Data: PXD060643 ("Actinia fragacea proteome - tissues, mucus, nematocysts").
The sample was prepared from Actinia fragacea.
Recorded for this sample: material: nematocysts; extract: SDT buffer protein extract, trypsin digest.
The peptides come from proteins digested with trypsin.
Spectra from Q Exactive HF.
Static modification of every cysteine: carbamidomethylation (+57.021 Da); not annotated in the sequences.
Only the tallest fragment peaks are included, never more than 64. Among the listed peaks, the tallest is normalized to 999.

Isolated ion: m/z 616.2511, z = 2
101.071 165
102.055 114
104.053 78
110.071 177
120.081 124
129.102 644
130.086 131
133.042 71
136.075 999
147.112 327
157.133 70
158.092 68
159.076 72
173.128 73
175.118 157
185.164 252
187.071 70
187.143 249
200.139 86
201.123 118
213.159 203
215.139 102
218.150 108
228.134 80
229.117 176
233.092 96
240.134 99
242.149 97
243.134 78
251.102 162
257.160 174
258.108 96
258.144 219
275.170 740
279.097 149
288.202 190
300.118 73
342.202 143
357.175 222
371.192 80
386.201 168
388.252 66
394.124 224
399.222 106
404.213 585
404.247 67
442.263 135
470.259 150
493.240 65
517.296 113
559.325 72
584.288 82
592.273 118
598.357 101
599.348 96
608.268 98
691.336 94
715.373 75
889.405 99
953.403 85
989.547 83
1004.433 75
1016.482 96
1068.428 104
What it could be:
1) YDDMVDAM(ox)QK 0.50
2) YDDM(ox)VDAMQK 0.50
Same sequence; the site is what is uncertain.
Protein match: 14-3-3-like protein 2 (LOC116301142, A0A6P8IGQ7) | Position in protein: 21-30
Peak assignments for the leading candidate: [(147.112, "y1"), (275.170, "y2"), (493.240, "y4"), (608.268, "y5"), (953.403, "y8"), (1068.428, "y9"), (279.097, "b2"), (394.124, "b3"), (129.102, "y1-H2O"), (130.086, "y1-NH3"), (257.160, "y2-H2O"), (258.144, "y2-NH3"), (889.405, "y8-CH4SO"), (1004.433, "y9-CH4SO"), (251.102, "a2"), (101.071, "immonium Q"), (104.053, "immonium M"), (136.075, "immonium Y")]